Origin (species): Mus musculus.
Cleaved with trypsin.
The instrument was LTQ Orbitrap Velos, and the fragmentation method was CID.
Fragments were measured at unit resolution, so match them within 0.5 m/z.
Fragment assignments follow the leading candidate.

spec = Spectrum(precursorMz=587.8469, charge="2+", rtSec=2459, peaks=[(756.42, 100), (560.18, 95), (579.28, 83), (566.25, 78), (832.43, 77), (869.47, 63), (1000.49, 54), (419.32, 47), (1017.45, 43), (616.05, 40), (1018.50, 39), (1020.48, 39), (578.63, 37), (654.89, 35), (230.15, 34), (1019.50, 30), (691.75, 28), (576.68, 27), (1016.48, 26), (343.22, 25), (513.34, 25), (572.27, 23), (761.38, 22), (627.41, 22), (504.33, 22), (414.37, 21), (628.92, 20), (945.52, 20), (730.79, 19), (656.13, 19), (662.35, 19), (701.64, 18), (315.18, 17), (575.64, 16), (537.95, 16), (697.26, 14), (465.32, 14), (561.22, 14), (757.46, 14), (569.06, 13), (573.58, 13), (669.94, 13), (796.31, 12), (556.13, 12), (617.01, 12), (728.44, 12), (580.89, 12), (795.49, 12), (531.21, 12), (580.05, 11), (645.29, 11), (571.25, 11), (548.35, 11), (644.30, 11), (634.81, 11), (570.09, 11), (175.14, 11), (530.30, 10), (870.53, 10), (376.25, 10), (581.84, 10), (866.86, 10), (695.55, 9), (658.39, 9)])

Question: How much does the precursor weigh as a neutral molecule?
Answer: 1173.679 Da; that is (m/z − 1.00728) times 2.

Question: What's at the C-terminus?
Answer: That is arginine (R).

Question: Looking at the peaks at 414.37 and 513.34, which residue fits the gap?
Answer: Delta = 98.97; match: valine (V) (residue mass 99.07).

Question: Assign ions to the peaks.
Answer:
175.14 → y1
419.32 → y3
548.35 → y4
662.35 → y5
761.38 → y6
832.43 → y7
343.22 → b1
414.37 → b2
513.34 → b3
627.41 → b4
756.42 → b5
869.47 → b6
1000.49 → b7
530.30 → y4-18
531.21 → y4-17
644.30 → y5-18
645.29 → y5-17
315.18 → a1
728.44 → a5
579.28 → precursor-18^2+
757.46 → b5 13C
870.53 → b6 13C

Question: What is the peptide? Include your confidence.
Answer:
  [+229.1629]-IAVNELMR (prob. 0.99)